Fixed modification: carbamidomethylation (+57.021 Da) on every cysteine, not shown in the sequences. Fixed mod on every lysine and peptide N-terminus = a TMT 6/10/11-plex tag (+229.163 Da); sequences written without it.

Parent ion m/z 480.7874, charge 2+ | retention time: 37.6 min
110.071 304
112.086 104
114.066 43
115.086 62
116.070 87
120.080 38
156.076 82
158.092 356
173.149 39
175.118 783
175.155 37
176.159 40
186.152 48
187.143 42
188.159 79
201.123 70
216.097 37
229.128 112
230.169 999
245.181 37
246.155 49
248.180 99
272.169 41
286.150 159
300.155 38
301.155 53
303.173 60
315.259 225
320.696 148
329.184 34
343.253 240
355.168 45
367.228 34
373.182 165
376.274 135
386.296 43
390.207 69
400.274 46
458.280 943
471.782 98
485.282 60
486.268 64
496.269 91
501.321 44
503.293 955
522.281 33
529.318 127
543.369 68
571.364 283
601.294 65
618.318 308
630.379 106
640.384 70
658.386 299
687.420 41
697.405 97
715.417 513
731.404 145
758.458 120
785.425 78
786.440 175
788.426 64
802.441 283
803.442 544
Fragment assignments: y1 +R at 175.118 | y2 +A at 246.155 | y3 +G at 303.173 | y4 +S at 390.207 | y5 +L at 503.293 | y6 +D at 618.318 | b1 +I at 343.253 | b2 +D at 458.280 | b3 +L at 571.364 | b5 +SG at 715.417 | y1-NH3 at 158.092 | y2-NH3 at 229.128 | y3-NH3 at 286.150 | y4-NH3 at 373.182 | y5-H2O at 485.282 | y5-NH3 at 486.268 | y6-NH3 at 601.294 | b4-H2O at 640.384 | b5-H2O at 697.405 | a1 at 315.259 | a3 at 543.369 | a5 at 687.420 | parent-H2O++ at 471.782 | internal LS at 201.123 | internal SGA at 216.097 | immonium R-NH3 at 112.086 | whole tag at 230.169
Suggested sequence: IDLSGAR
Reliability: 0.50
Could also be: LDLSGAR, 0.50
Precursor neutral mass: 959.560 Da

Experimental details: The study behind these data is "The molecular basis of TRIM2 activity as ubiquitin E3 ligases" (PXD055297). The study's record names Homo sapiens and Mus musculus. Sample conditions: method: TMT isobaric labelling, high pH reversed-phase fractionation, nanoLC-MS/MS DDA; fraction: fraction 11. Enzyme used for proteolysis: trypsin. Method used for fragmentation: HCD.